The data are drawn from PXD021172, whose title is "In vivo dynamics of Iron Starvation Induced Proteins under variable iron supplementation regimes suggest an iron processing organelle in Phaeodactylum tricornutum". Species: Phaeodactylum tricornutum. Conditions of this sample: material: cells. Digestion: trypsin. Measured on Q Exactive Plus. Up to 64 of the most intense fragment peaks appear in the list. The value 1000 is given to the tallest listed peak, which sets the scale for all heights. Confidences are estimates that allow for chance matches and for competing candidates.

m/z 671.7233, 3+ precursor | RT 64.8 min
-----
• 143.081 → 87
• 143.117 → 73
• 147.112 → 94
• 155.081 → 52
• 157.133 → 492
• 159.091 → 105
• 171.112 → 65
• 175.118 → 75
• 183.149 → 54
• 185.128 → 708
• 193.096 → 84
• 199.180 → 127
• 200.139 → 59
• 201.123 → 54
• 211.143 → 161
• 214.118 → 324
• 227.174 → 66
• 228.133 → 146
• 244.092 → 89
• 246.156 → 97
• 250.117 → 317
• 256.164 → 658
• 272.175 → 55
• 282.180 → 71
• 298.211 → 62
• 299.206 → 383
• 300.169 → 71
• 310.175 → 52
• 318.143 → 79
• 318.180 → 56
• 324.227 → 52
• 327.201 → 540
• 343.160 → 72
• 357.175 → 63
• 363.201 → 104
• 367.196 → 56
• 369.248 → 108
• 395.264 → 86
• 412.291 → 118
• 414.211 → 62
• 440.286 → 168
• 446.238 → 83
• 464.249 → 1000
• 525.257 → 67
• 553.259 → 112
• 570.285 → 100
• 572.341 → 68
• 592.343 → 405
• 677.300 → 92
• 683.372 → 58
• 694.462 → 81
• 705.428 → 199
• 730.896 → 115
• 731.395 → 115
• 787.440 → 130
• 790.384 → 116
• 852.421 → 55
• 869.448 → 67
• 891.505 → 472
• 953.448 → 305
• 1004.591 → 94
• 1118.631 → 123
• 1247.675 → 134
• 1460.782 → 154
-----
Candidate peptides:
#1 IAAAILGGVENIWIKPGYK | 99%
Formula: C96H153N23O24; Precursor mass error: +1.1 ppm; Cleavages seen: 15 of 18; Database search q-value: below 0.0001; Source protein: rRNA 2'-O-methyltransferase fibrillarin (PHATRDRAFT_48920, B7G8V5); Protein's organism: Phaeodactylum tricornutum; Measured neutral mass: 2012.148 Da
Assigned peaks: 143.081: internal AA, 143.117: internal LG-CO, 147.112: y1+, 155.081: internal PG, 157.133: a2+, 159.091: Imm-W, 171.112: internal LG, 185.128: b2+, 199.180: internal IL-CO, 200.139: internal NI-CO, 214.118: internal AAA, 227.174: internal IL, 228.133: internal NI, 244.092: internal EN, 256.164: b3+, 272.175: internal IW-CO, 298.211: internal AIL, 299.206: a4+, 300.169: internal IW, 310.175: y2+, 318.143: internal PGY, 327.201: b4+, 343.160: internal VEN, 357.175: internal ENI, 367.196: y3+, 369.248: internal AAIL, 412.291: a5+, 414.211: internal NIW, 440.286: b5+, 446.238: y4-H2O+, 464.249: y4+, 592.343: y5+, 705.428: y6+, 730.896: y13++, 731.395: y13++ M+1, 787.440: y14++, 891.505: y7+, 1004.591: y8+, 1118.631: y9+, 1247.675: y10+, 1460.782: y13+